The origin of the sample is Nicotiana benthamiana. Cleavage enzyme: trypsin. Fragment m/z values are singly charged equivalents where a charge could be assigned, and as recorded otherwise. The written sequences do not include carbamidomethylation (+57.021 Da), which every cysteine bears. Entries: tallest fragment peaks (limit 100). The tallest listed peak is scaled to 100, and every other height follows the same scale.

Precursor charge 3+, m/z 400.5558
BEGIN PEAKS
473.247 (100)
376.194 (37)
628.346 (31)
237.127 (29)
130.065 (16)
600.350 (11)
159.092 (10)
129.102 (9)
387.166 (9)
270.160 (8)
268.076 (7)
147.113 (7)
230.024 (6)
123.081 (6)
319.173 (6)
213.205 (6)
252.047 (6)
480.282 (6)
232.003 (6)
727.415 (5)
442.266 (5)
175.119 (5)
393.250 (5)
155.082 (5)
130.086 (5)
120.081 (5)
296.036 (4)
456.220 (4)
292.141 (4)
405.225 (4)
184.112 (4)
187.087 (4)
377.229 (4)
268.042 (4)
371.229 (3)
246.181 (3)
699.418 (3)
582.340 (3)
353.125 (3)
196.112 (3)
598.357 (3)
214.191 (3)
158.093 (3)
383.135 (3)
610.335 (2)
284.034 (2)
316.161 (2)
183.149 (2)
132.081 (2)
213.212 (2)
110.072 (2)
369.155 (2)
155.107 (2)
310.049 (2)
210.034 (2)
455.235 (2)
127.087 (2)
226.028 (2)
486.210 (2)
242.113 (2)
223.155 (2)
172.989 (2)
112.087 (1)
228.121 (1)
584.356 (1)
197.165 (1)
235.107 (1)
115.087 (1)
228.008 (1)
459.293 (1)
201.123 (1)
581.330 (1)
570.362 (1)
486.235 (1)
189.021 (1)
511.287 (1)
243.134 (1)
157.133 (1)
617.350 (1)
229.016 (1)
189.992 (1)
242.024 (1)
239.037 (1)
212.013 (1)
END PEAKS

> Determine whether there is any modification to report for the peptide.
None to report.

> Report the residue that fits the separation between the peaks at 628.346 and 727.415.
That is a gap of 99.069, so it matches valine (V) (residue mass 99.068).

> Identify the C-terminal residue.
Arginine, i.e. R.

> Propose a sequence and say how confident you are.
1. KIEAWVPGSGR (almost certain, 99%)

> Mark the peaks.
immonium R-NH3 112.087 | internal-PG-CO 127.087 | internal-PG 155.082 | y1-NH3 158.093 | immonium W 159.092 | y1 175.119 | a2 214.191 | y5-H2O²⁺ 228.121 | y5²⁺ 237.127 | internal-PGS 242.113 | internal-IE 243.134 | y3 319.173 | internal-EAW-H2O 369.155 | b3 371.229 | y4 376.194 | internal-EAW 387.166 | b4 442.266 | y5-H2O 455.235 | y5-NH3 456.220 | y5 473.247 | internal-EAWV 486.235 | a5 600.350 | b5-H2O 610.335 | b5 628.346 | a6 699.418 | b6 727.415

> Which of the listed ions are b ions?
b3, b4, b5 and b6.

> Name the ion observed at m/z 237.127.
The annotation at m/z 237.127 is y5²⁺, which stands for the last 5 residues (PGSGR), charge 2+.

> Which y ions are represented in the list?
y1, y3, y4 and y5.